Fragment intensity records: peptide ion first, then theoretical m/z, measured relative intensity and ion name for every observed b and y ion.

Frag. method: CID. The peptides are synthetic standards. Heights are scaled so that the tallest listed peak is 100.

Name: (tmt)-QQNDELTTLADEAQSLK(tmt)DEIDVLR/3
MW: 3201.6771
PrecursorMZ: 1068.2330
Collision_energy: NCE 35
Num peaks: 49
358.229 6 b1
387.271 26 y3
486.287 5 b2
502.298 6 y4
600.330 5 b3
608.859 3 y8++
615.382 9 y5
665.401 2 y9++
708.917 8 y10++
715.357 39 b4
744.425 39 y6
772.946 3 y11++
808.464 21 y12++
844.400 19 b5
859.452 9 y7
872.986 67 y13++
930.499 11 y14++
957.484 14 b6
966.018 7 y15++
1022.560 5 y16++
1058.532 3 b7
1123.608 8 y18++
1159.579 7 b8
1172.623 20 b17++
1180.150 10 y19++
1216.710 9 y8
1230.137 72 b18++
1244.671 38 y20++
1272.663 10 b9
1294.658 21 b19++
1302.184 5 y21++
1329.794 3 y9
1343.700 8 b10
1351.200 13 b20++
1359.206 11 y22++
1408.714 100 b21++
1416.826 10 y10
1423.235 6 y23++
1458.727 44 b11
1514.790 31 b23++
1544.885 5 y11
1587.770 11 b12
1615.922 6 y12
1658.807 6 b13
1744.964 4 y13
1786.866 2 b14
1859.991 4 y14
1873.898 1 b15
1931.028 3 y15

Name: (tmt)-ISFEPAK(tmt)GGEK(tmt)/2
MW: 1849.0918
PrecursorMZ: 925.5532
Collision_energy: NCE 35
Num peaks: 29
343.254 10 b1
376.276 16 y1
430.286 11 b2
488.813 2 y5++
505.318 2 y2
524.332 2 y6++
562.340 5 y3
572.858 39 y7++
577.355 18 b3
616.376 6 b7++
619.361 23 y4
637.379 3 y8++
644.887 2 b8++
706.397 66 b4
710.914 7 y9++
737.919 16 b10++
754.430 34 y10++
803.450 5 b5
874.487 8 b6
976.619 10 y5
1047.656 3 y6
1144.709 100 y7
1231.745 15 b7
1273.752 11 y8
1288.767 4 b8
1345.788 2 b9
1420.820 10 y9
1474.831 14 b10
1507.852 32 y10

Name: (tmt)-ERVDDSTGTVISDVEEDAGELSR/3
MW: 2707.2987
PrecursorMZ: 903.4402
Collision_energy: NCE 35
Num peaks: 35
359.213 1 b1
375.235 4 y3
515.314 1 b2
516.762 3 b7++
614.382 1 b3
645.330 3 b10++
653.792 1 y12++
729.409 3 b4
747.363 23 y7
810.392 1 y15++
844.436 6 b5
889.426 5 y17++
931.468 1 b6
932.942 3 y18++
990.456 3 y19++
1032.516 3 b7
1047.969 1 y20++
1074.511 14 b18++
1097.503 1 y21++
1167.543 18 b20++
1175.554 5 y22++
1219.544 41 y11
1267.601 9 b22++
1289.653 28 b10
1306.576 100 y12
1402.738 14 b11
1419.660 39 y13
1489.770 1 b12
1518.728 6 y14
1604.797 4 b13
1619.776 1 y15
1676.797 1 y16
1703.865 1 b14
1864.877 15 y18
1979.904 6 y19

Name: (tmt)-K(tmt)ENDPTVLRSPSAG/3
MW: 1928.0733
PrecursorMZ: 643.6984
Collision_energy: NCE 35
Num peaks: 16
358.739 3 b2++
415.760 5 b3++
473.274 100 b4++
521.800 1 b5++
572.324 2 b6++
574.294 1 y6
621.858 3 b7++
678.400 1 b8++
687.378 2 y7
716.471 1 b2
756.451 1 b9++
786.447 2 y8
848.493 1 b11++
887.495 10 y9
945.541 2 b4
984.547 51 y10

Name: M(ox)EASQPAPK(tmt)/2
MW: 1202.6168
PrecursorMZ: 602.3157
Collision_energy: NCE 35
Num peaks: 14
277.085 7 b2
348.122 14 b3
376.276 3 y1
435.154 5 b4
464.277 1 y7++
473.328 26 y2
528.798 1 y8++
544.366 3 y3
563.213 33 b5
641.418 100 y4
731.303 9 b7
769.477 4 y5
856.509 9 y6
927.546 3 y7

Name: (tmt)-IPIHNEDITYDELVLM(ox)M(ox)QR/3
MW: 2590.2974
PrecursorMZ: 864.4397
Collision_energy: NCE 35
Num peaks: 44
303.178 3 y2
343.254 8 b1
345.729 4 b4++
402.750 5 b5++
450.213 14 y3
467.271 8 b6++
524.785 23 b7++
526.267 3 y8++
553.391 6 b3
581.327 22 b8++
583.781 1 y9++
597.248 36 y4
631.851 8 b9++
665.312 2 y10++
690.450 9 b4
710.332 52 y5
713.382 10 b10++
715.836 3 y11++
770.896 50 b11++
772.378 14 y12++
804.493 3 b5
809.401 31 y6
835.417 72 b12++
891.959 97 b13++
894.413 2 y14++
922.485 12 y7
933.536 5 b6
941.493 100 b14++
951.435 2 y15++
998.035 52 b15++
1019.964 1 y16++
1048.562 2 b7
1051.527 10 y8
1071.553 33 b16++
1125.032 5 y18++
1145.071 2 b17++
1161.646 6 b8
1166.554 14 y9
1209.100 30 b18++
1262.694 2 b9
1329.618 8 y10
1425.758 1 b10
1430.665 10 y11
1543.750 1 y12

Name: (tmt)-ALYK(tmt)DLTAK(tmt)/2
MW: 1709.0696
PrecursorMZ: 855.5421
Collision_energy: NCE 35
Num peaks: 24
301.207 8 b1
376.276 19 y1
414.291 10 b2
447.313 16 y2
467.810 1 b4++
525.323 18 b5++
548.361 15 y3
567.368 5 y6++
577.355 8 b3
581.865 3 b6++
632.389 5 b7++
648.900 10 y7++
661.445 87 y4
667.908 6 b8++
705.442 29 y8++
776.472 51 y5
934.613 16 b4
1049.640 100 b5
1133.729 16 y6
1162.724 12 b6
1263.771 12 b7
1296.793 13 y7
1334.808 13 b8
1409.877 10 y8

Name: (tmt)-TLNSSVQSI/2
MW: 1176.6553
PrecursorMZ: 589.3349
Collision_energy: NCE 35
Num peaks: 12
219.134 35 y2
347.193 42 y3
444.302 10 b2
446.261 6 y4
533.293 19 y5
558.345 19 b3
620.325 3 y6
645.377 6 b4
732.409 19 b5
734.368 3 y7
831.477 100 b6
959.536 100 b7

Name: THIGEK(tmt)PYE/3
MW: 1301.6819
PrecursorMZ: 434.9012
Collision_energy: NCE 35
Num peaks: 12
148.060 6 y1
239.114 3 b2
311.124 4 y2
352.198 2 b3
383.221 5 y4++
408.177 59 y3
409.219 15 b4
447.742 100 y5++
496.790 13 b7++
532.795 2 y7++
538.262 2 b5
578.322 73 b8++

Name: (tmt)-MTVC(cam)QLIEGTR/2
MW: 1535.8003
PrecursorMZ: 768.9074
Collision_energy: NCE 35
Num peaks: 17
333.188 63 y3
361.211 39 b1
462.258 46 b2
488.748 5 y8++
561.327 39 b3
575.315 15 y5
688.399 20 y6
721.357 20 b4
816.457 15 y7
849.416 56 b5
962.500 85 b6
976.488 63 y8
1075.584 100 b7
1176.604 100 y10
1204.627 83 b8
1261.648 10 b9
1362.696 15 b10

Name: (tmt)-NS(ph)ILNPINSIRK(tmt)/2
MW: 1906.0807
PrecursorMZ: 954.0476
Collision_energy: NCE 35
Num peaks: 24
344.213 9 b1
376.276 15 y1
511.211 3 b2
528.840 3 y7++
532.377 6 y2
585.861 3 y8++
642.404 2 y9++
645.461 5 y3
698.945 7 y10++
732.493 14 y4
737.380 19 b4
766.413 3 b11++
782.445 6 y11++
846.536 18 y5
851.423 50 b5
1056.673 100 y7
1061.559 5 b7
1170.716 53 y8
1175.602 5 b8
1262.634 1 b9
1283.800 38 y9
1396.884 30 y10
1531.819 5 b11
1563.882 2 y11

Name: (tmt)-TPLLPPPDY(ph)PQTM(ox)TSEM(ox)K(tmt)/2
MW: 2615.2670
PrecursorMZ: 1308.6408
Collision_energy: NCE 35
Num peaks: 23
523.311 3 y2
541.355 25 b3
654.439 100 b4
739.386 1 y4
751.492 5 b5
840.433 1 y5
884.872 1 y12++
933.399 5 y13++
981.925 33 y14++
987.469 2 y6
1038.467 2 y15++
1060.624 12 b8
1088.516 2 y7
1095.009 1 y16++
1143.535 9 y17++
1216.575 2 y8
1313.628 1 y9
1556.657 11 y10
1671.684 2 y11
1768.737 5 y12
1865.790 17 y13
1962.843 40 y14
1964.928 26 b15